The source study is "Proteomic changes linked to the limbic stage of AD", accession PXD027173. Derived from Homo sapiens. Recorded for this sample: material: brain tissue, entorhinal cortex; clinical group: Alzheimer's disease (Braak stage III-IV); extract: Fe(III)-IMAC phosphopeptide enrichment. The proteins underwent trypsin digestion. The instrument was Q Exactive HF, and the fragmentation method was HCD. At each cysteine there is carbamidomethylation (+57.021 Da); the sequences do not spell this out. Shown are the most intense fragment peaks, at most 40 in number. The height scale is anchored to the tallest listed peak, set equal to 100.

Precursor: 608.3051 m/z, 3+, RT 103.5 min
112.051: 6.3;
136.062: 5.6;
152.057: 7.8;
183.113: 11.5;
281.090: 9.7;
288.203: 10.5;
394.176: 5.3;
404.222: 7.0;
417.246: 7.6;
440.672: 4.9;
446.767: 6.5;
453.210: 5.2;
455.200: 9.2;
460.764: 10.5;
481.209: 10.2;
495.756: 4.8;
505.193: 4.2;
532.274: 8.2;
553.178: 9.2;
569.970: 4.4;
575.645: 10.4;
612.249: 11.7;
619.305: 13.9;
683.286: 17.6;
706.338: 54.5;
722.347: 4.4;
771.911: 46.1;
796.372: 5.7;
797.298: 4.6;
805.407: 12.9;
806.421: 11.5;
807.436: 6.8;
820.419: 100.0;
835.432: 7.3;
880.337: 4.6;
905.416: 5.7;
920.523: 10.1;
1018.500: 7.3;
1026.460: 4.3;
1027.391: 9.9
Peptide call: LS[Phospho]PIREELVSSDELR 0.99
Mods: phosphorylation on S2
Molecular formula: C74H128N21O30P
Error: +3.3 ppm
Share of listed intensity explained: 50%
Backbone bonds with an ion: 8 of 14
Protein match: Oxidation resistance protein 1 (OXR1, Q8N573)
Residues: 345-359
Organism: Homo sapiens
Assigned peaks:
| m/z | ion |
|---|---|
| 706.34 | y6 |
| 771.91 | y13++ |
| 619.31 | y5 |
| 805.41 | y7 |
| 183.11 | b2-H3PO4 |
| 806.42 | y14-H3PO4++ |
| 460.76 | b8-H3PO4++ |
| 288.20 | y2 |
| 575.65 | p-H3PO4+++ |
| 920.52 | b8-H3PO4 |
| 281.09 | b2 |
| 532.27 | y4 |
| 417.25 | y3 |
| 1018.50 | b8 |
| 404.22 | b7-H3PO4++ |
| 807.44 | b7-H3PO4 |
| 905.42 | b7 |
| 453.21 | b7++ |